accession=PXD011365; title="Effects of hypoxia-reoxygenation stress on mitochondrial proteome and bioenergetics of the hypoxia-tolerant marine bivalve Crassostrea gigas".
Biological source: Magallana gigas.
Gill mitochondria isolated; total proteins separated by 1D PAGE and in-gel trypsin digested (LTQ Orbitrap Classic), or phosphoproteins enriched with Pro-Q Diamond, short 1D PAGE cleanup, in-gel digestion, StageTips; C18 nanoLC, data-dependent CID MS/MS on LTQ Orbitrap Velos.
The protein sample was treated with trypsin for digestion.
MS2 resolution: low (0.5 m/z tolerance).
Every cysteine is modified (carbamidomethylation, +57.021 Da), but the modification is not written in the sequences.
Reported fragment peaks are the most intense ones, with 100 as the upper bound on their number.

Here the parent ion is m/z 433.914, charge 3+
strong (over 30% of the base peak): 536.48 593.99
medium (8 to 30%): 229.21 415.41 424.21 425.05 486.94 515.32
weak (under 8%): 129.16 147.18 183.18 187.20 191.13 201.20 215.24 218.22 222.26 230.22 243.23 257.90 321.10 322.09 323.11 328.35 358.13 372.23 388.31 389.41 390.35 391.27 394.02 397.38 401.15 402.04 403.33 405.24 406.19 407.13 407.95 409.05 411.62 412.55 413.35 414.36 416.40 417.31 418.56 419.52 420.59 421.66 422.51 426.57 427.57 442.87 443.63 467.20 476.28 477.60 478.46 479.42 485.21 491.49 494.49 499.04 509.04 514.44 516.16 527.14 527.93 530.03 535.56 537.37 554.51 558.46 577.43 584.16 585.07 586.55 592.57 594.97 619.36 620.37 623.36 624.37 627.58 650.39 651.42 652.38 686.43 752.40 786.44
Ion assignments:
y5 514.44
y5(2+) 257.90
y10(2+) 486.94
y11(2+) 536.48
y12(2+) 593.99
b2 229.21
b4 415.41
b8 786.44
a2 201.20
Putative IDs:
* IDVSAKGDAPAKK (high)
Elemental formula: C56H98N16O19
Calculated monoisotopic mass: 1298.7194 Da
Share of listed intensity explained: 52%